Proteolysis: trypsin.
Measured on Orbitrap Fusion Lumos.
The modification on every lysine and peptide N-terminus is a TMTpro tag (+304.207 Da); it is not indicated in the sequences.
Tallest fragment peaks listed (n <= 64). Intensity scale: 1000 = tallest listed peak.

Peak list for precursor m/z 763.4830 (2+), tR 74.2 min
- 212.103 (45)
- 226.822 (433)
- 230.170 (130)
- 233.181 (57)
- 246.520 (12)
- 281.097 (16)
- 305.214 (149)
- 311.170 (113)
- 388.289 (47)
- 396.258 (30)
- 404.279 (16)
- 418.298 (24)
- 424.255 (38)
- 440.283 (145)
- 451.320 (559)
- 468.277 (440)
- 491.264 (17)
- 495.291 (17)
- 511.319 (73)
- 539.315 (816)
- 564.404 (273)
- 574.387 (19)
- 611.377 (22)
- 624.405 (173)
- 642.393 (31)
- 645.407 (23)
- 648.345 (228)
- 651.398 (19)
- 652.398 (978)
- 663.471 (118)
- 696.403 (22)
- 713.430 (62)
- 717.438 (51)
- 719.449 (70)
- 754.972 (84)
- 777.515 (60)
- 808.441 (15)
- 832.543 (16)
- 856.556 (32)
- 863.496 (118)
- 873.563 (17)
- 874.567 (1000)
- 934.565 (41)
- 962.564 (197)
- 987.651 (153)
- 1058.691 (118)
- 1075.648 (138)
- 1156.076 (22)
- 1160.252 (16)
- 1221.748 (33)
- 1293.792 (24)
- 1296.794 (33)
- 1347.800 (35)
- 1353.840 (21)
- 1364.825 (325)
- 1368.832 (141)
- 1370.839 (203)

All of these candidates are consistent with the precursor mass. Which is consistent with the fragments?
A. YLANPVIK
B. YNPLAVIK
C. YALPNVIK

C, sequence YALPNVIK. Counting the matched b and y ions gives 10 for A, 8 for B and 13 for C.

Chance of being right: 99%
Assigned peaks:
m/z 212.103: int PN
m/z 305.214: intact tag
m/z 311.170: int PNV
m/z 424.255: int LPNV
m/z 440.283: a1
m/z 451.320: y1
m/z 468.277: b1
m/z 511.319: a2
m/z 539.315: b2
m/z 564.404: y2
m/z 624.405: a3
m/z 652.398: b3
m/z 663.471: y3
m/z 754.972: precursor-NH3++
m/z 777.515: y4
m/z 863.496: b5
m/z 874.567: y5
m/z 934.565: a6
m/z 962.564: b6
m/z 987.651: y6
m/z 1058.691: y7
m/z 1075.648: b7